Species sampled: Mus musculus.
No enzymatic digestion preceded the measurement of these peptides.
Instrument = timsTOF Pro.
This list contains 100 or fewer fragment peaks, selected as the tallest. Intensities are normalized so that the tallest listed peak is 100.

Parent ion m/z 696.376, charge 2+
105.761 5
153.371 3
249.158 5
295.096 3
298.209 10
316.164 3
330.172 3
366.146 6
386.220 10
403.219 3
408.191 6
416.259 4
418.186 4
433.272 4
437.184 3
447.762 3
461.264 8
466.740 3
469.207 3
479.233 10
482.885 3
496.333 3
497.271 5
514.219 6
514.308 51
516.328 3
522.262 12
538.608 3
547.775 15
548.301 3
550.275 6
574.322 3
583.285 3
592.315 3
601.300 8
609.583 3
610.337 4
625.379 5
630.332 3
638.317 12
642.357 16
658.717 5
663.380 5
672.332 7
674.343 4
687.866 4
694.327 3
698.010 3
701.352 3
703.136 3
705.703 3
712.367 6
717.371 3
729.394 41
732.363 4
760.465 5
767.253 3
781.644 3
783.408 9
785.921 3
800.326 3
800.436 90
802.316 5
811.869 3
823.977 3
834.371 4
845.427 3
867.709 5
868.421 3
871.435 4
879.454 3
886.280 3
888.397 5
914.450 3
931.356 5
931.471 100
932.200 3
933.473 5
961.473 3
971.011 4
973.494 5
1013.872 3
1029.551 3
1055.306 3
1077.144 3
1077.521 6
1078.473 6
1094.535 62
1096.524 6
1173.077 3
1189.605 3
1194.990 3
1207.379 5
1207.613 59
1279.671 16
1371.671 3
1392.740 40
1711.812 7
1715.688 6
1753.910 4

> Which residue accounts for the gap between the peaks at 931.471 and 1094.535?
Taking the difference yields 163.064, in agreement with tyrosine (Y), residue mass 163.063.

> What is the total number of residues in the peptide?
12 residues in total.

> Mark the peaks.
514.308 [y4], 642.357 [y5 +Q], 729.394 [y6 +S], 800.436 [y7 +A], 931.471 [y8 +M], 1094.535 [y9 +Y], 547.775 [y9 2+], 1207.613 [y10 +L], 298.209 [b3 +IAL], 461.264 [b4 +Y], 592.315 [b5 +M], 497.271 [y4-NH3], 712.367 [y6-NH3], 783.408 [y7-NH3], 914.450 [y8-NH3], 1077.521 [y9-NH3], 1189.605 [y10-H2O], 732.363 [b7-H2O], 687.866 [prec-NH3 2+], 366.146 [internal YMA], 408.191 [internal LYM], 479.233 [internal ALYM]

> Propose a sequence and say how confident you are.
IALYMASQPRNK [0.99]

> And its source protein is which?
Cytochrome c oxidase subunit 7A2-like, mitochondrial (Cox7a2l, Q61387), residues 100 to 111.

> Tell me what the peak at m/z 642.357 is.
The signal at m/z 642.357 is annotated y5: the last 5 residues (QPRNK), charge 1+.